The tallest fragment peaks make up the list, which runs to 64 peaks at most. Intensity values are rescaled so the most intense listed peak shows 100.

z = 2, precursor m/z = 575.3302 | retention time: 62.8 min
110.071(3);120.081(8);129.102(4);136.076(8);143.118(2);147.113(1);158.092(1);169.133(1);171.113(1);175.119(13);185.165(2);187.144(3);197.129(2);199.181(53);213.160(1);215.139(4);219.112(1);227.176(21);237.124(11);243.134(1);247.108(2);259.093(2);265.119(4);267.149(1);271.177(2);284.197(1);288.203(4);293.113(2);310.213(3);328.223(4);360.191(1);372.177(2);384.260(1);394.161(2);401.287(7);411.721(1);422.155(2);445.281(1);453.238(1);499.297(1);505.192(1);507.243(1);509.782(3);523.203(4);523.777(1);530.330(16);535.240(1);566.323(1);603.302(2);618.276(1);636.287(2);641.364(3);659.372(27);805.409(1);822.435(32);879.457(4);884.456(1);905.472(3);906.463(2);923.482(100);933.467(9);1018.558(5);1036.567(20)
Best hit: ILTYEEILR
Est. probability: 99%
Modified residues: none
Chemical formula: C53H88N12O16
Theoretical neutral mass: 1148.6441 Da
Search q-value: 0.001
Measured neutral mass: 1148.646 Da
Fragment assignments:
imm. Y	136.076
y1-NH3	158.092
y1	175.119
internal LT-CO	187.144
internal LT-H2O	197.129
a2	199.181
internal LT	215.139
b2	227.176
internal TY-CO	237.124
internal EI	243.134
internal TY-H2O	247.108
internal EE	259.093
internal TY	265.119
y2-NH3	271.177
y2	288.203
internal YE	293.113
b3-H2O	310.213
b3	328.223
internal EEI	372.177
y3-NH3	384.260
internal TYE	394.161
y3	401.287
y6++	411.721
internal YEE	422.155
y7-H2O++	453.238
internal LTYE	507.243
y8-H2O++	509.782
internal TYEE	523.203
y4	530.330
internal YEEI	535.240
prec-H2O++	566.323
y5-H2O	641.364
y5	659.372
y6-NH3	805.409
y6	822.435
y7-H2O	905.472
y7-NH3	906.463
y7	923.482
y8-H2O	1018.558
y8	1036.567

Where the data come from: Proteolysis was carried out with trypsin. Instrument: Orbitrap Exploris 480, HCD.